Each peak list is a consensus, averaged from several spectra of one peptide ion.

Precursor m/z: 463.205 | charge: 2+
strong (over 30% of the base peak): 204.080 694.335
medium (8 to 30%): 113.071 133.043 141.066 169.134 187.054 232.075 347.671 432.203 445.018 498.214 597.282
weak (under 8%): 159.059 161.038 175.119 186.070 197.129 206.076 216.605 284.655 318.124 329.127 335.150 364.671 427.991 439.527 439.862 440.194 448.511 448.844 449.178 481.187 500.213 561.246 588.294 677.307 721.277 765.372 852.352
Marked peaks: {"a1": 133.04, "internal PV-CO": 169.13, "y1": 175.12, "internal PV": 197.13, "a2": 204.08, "b2": 232.08, "y2-NH3": 318.12, "b3": 329.13, "y2": 335.15, "y5²⁺": 347.67, "y3-NH3": 481.19, "y3": 498.21, "y4": 597.28, "y5-NH3": 677.31, "y5": 694.34, "y6": 765.37}
Peptide: C[+57.0215]APVYC[+57.0215]R - 99%
Mods: carbamidomethylation on C1 and carbamidomethylation on C6
Chemical formula: C38H60N12O11S2
Calculated monoisotopic mass: 924.3946 Da
Matched intensity: 74%
Cleavages seen: 6 of 6
Residues whose order the peaks leave open: none

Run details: Material from Homo sapiens was analysed. The fragmentation method was HCD.